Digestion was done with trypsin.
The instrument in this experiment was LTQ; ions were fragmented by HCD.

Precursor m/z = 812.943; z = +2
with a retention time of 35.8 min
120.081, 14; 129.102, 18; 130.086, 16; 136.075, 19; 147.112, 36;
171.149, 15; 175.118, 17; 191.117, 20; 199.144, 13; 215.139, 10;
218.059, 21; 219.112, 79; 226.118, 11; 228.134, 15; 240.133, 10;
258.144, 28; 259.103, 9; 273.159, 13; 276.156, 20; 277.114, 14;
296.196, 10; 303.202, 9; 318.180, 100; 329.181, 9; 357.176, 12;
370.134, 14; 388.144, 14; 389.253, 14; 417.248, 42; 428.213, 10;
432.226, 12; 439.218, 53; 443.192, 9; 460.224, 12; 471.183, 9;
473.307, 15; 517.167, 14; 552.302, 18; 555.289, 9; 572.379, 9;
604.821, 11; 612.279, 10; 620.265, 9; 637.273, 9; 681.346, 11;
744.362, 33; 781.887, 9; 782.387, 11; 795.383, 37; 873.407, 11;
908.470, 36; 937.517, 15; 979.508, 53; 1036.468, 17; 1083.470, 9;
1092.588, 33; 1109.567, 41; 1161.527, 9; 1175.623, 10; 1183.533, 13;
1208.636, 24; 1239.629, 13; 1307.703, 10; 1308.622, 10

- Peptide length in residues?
  17 residues long.

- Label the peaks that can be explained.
    318.18 b3
  219.11 b2
  417.25 b4
  1109.57 y12
  147.11 y1
  1208.64 y13
  191.12 a2
  129.10 y1-H2O
  130.09 y1-NH3
  228.13 int(GLG)
  473.31 y5
  937.52 y10
  120.08 immonium F
  389.25 a4
  604.82 y13++
  681.35 b15-H2O++
  1307.70 y14
  555.29 y12++
  303.20 y3
  572.38 y6

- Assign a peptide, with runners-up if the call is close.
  {"AFVVVGDGNGHVGLGVK": 0.99}

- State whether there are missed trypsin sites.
  There are none.

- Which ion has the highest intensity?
  m/z 318.180 is identified as b3, representing the first 3 residues (AFV), charge 1+.